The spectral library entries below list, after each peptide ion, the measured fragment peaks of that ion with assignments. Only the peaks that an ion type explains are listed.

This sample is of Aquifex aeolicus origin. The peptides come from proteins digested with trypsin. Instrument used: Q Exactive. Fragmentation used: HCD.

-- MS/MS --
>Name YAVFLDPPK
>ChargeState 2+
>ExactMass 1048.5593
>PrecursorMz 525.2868
#m/z, интенсивность, отнесение
207.113, 41, a2
235.107, 73, b2
244.166, 21, y2
341.219, 100, y3
716.402, 29, y6
815.471, 24, y7
Estimated confidence: high, 99%

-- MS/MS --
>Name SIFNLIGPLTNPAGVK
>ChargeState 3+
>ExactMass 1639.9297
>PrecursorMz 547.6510
#m/z, интенсивность, отнесение
155.081, 24, int GP
171.113, 6, int IG
173.129, 100, a2
183.149, 14, int PL-CO
200.140, 7, int NL-CO
201.123, 35, b2
211.144, 8, int PL
215.139, 5, int LT
228.135, 9, int NL
262.118, 54, int FN
303.204, 9, y3
330.180, 7, b3-H2O
375.203, 33, int IFN
439.759, 12, y9-H2O²⁺
444.222, 8, b4-H2O
445.216, 6, b4-NH3
448.761, 21, y9²⁺
462.235, 12, b4
468.267, 9, y10-H2O²⁺
471.291, 52, y5
575.320, 15, b5
585.335, 24, y6
686.381, 68, y7
745.430, 8, b7
799.467, 24, y8
896.516, 19, y9
953.538, 68, y10
1066.635, 9, y11
Estimated confidence: high, 99%

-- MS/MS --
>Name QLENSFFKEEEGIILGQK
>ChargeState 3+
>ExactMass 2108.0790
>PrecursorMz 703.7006
#m/z, интенсивность, отнесение
186.087, 14, int GQ
214.155, 50, a2
215.139, 38, int LE-CO
225.123, 28, b2-NH3
235.108, 18, int SF
242.150, 16, b2
243.134, 20, int LE
258.145, 24, y2-NH3
259.092, 20, int EE
276.171, 19, int FK
332.192, 72, y3
354.165, 13, b3-NH3
445.277, 81, y4
553.269, 15, b9-H2O²⁺
554.261, 14, b5-H2O
555.243, 18, b5-NH3
558.362, 61, y5
622.345, 29, y11²⁺
671.447, 17, y6
697.698, 59, precursor-H2O³⁺
698.030, 100, precursor-NH3³⁺
701.329, 17, b6-H2O
728.465, 60, y7
812.931, 17, y14²⁺
813.433, 19, y14²⁺+i
848.400, 30, b7-H2O
857.512, 44, y8
869.955, 23, y15²⁺
925.473, 21, y16-H2O²⁺
934.475, 34, y16²⁺
934.978, 47, y16²⁺+i
986.550, 40, y9
1115.595, 42, y10
1243.689, 19, y11
Estimated confidence: high, 99%

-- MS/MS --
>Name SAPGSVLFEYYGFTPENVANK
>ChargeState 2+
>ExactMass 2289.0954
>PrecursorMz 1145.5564
#m/z, интенсивность, отнесение
155.081, 10, int PG
224.102, 19, int PGS-H2O
226.118, 5, int APG
242.113, 24, int PGS
261.155, 18, y2
295.140, 6, b4-H2O
313.149, 7, b4
332.192, 27, y3
341.144, 9, int PEN
341.181, 32, int PGSV
382.170, 8, b5-H2O
431.261, 12, y4
454.266, 29, int PGSVL
481.239, 24, b6-H2O
499.250, 9, b6
511.250, 8, int PENVA
545.303, 19, y5
594.325, 18, b7-H2O
601.334, 12, int PGSVLF
612.331, 8, b7
741.391, 7, b8-H2O
754.374, 14, y7-NH3
771.397, 100, y7
870.434, 7, b9-H2O
872.446, 36, y8
888.442, 7, b9
1019.515, 14, y9
1033.498, 6, b10-H2O
1051.507, 5, b10
1057.513, 10, y19-H2O²⁺
1066.522, 28, y19²⁺
1076.534, 69, y10
1222.567, 6, y11-NH3
1239.599, 49, y11
1402.659, 44, y12
1514.689, 7, y13-NH3
1531.699, 31, y13
1532.701, 35, y13+i
1678.773, 50, y14
1791.862, 32, y15
1890.908, 7, y16
Estimated confidence: high, 99%